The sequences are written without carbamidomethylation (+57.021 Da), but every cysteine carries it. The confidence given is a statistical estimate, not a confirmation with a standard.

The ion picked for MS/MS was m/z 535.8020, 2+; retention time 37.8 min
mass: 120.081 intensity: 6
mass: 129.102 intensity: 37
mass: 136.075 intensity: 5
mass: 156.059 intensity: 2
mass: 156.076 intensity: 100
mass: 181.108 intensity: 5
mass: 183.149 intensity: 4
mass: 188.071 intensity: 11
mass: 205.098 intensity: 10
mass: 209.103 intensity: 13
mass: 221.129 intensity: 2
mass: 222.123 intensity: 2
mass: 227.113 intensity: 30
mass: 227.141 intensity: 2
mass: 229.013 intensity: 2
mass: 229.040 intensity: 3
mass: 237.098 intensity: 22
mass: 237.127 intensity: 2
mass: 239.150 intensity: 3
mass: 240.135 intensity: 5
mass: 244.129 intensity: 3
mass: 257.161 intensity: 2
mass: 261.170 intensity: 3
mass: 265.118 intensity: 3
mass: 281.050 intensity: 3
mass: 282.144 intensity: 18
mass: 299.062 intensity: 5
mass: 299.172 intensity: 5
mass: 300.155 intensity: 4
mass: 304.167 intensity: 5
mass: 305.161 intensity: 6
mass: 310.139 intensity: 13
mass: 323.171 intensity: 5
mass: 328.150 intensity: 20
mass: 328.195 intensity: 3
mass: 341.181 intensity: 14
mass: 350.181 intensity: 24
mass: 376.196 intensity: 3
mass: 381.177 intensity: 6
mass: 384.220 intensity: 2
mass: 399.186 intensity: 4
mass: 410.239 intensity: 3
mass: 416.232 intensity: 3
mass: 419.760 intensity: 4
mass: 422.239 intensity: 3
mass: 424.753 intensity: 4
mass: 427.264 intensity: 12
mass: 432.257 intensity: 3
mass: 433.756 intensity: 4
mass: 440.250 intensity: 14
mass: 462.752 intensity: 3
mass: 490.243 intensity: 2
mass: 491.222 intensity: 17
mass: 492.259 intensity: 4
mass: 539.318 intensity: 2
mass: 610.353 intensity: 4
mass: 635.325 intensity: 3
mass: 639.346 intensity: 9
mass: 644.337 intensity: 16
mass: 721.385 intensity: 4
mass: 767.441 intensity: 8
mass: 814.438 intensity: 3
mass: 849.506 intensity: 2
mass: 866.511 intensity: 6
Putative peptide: KQAVPDKVW
Certainty: almost certain
Alternative assignments: none in contention
Modified residues: none | Chemical formula: C50H79N13O13 | Precursor mass error: -2.4 ppm | Intensity explained: 18% | Cleavages seen: 6 of 8 | From protein: Cadherin-13 (CDH13, P55290) | Precursor neutral mass: 1069.589 Da | Order taken from the database: K1-Q2, P5-D6
Annotated peaks: 205.10 (y1 +W); 304.17 (y2 +V); 432.26 (y3 +K); 644.34 (y5 +PD); 814.44 (y7 +AV); 257.16 (b2 +KQ); 328.20 (b3 +A); 427.26 (b4 +V); 639.35 (b6 +PD); 767.44 (b7 +K); 384.22 (b7^2+); 866.51 (b8 +V); 433.76 (b8^2+); 462.75 (y8-H2O^2+); 239.15 (b2-H2O); 240.14 (b2-NH3); 410.24 (b4-NH3); 424.75 (b8-H2O^2+)

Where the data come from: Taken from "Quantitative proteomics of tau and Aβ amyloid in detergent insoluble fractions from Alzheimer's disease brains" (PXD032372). The sample was sourced from Homo sapiens. The digest was prepared with Lys-N. Fragmentation was carried out by HCD, with Orbitrap Eclipse as the instrument.